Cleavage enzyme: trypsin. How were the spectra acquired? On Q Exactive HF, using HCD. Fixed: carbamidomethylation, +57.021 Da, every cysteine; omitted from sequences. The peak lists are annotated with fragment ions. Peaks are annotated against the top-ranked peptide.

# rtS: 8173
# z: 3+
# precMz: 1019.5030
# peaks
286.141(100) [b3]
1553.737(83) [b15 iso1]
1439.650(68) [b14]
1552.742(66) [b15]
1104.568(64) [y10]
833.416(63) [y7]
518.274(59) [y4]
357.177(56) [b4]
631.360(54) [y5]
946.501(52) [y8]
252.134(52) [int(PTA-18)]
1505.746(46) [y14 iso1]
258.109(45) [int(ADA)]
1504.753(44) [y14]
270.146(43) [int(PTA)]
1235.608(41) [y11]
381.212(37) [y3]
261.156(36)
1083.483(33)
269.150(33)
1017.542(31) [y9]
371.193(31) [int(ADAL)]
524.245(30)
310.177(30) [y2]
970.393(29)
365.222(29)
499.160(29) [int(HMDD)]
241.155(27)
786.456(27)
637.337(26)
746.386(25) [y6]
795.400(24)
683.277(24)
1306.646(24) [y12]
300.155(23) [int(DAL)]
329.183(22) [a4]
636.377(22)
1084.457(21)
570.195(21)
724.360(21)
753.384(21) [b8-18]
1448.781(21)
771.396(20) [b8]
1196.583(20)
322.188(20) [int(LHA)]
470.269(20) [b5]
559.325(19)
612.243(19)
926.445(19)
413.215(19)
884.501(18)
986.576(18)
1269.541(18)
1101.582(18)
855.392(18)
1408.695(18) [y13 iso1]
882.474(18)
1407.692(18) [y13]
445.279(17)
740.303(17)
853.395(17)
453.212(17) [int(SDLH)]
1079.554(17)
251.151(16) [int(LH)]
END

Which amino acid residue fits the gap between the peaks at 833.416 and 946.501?
Observed 113.085, residue mass 113.084, matched to leucine or isoleucine (L/I).

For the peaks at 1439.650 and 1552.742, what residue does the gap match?
The residue matching the gap of 113.092 is leucine or isoleucine (L/I), residue mass 113.084.

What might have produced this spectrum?
#1 VADALTQ(+0.98)AVAHMDDLPTAMSALSDLHAYK | 90%